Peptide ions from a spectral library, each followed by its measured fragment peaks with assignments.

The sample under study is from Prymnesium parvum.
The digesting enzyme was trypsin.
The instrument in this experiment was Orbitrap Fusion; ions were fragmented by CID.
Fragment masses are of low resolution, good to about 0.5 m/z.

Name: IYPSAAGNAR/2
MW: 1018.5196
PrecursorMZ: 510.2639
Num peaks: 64
157.09 1
175.14 6 y1
185.26 1
246.13 2
249.17 18 a2
249.52 1
260.98 2
277.18 28 b2
299.23 1
305.12 4
317.27 1
318.22 3
322.13 1
360.13 3 y3
363.26 1
370.65 2
371.22 1
371.66 1
372.15 100 y8^2
372.66 3
401.16 2
402.14 1
409.26 1
416.67 2
417.31 5 y4
418.25 2
431.16 5
432.14 1
446.16 2
448.10 2
448.42 1
453.71 1
461.15 3 b4
466.27 6
474.15 2
475.14 2
475.52 2
478.15 2
478.58 2
483.92 1
487.12 2
488.28 7 y5
491.18 1
492.19 13
493.20 7
500.70 7
501.16 23 parent-H2O^2
501.70 2
502.13 1
532.32 2 b5
559.24 3 y6
560.37 1 y6 13C
569.53 1
603.26 2 b6
603.60 1
617.36 3
646.46 2 y7
677.28 2
698.35 2
743.44 55 y8
758.46 2
785.45 1
792.44 1
835.50 4
Match probability: 0.99

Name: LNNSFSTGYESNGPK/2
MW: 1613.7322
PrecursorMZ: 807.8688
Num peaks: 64
301.60 6
325.92 5
342.24 7 b3
401.24 5 a4
429.22 12 b4
438.33 7
463.30 6
502.20 18 y5
525.28 6
530.33 8
531.20 7
542.22 14
558.29 12 b5-H2O
559.16 11
562.19 7
576.22 20 b5
605.64 5
606.14 9
627.70 6
628.34 8 y12-H2O^2
631.35 21 y6
661.50 5
663.21 13 b6
683.03 8
683.34 6
683.95 5
694.37 10 y13^2
707.39 11
708.35 7
713.19 13
729.29 8
746.01 6
751.30 7 y14^2
775.18 8
789.20 5
789.51 7
789.85 23
790.38 21
792.34 8
794.35 24 y7
795.35 8 y7 13C
798.27 7
798.87 33 parent-H2O^2
799.40 39
823.42 7
851.45 44 y8
870.51 8
936.61 5
952.42 52 y9
962.79 6
972.52 6
985.96 6
1003.57 10
1012.41 5
1039.53 100 y10
1040.64 5 y10 13C
1072.51 11
1143.29 6
1168.63 10
1176.47 6
1186.57 50 y11
1273.60 25 y12
1387.57 18 y13
1512.70 5
Match probability: 0.99

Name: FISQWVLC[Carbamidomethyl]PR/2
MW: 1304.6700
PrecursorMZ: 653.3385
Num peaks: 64
233.20 10 a2
261.16 15 b2
272.19 40 y2
323.17 5
348.21 5 b3
350.06 4
351.06 6
416.13 4
427.18 5
431.77 6
432.24 92 y3
433.11 8 y3 13C
433.41 5
476.24 7 b4
501.25 4
523.24 9 y8^2
523.73 5
527.35 5 y4-H2O
540.22 5
545.29 40 y4
546.49 8
558.18 10
559.28 7
565.23 4
589.40 4
612.40 6
632.11 4
634.13 5
635.28 6
636.02 13
641.44 8
644.47 100
645.41 22
647.46 5
662.40 7 b5
663.31 5
686.45 6
744.38 6 b6-NH3
751.35 5
761.19 12
761.60 12
762.42 8
766.33 5
813.32 4
830.46 24 y6
831.24 6
831.63 5
842.27 5
856.39 8
857.53 4
858.48 5
874.49 32 b7
875.56 7 b7 13C
903.26 5
955.59 9
956.55 12
958.44 5 y7
1016.49 5 b8-H2O
1017.53 5 b8-NH3
1034.61 28 b8
1035.61 8 b8 13C
1045.51 29 y8
1045.87 4
1046.51 10
Match probability: 0.99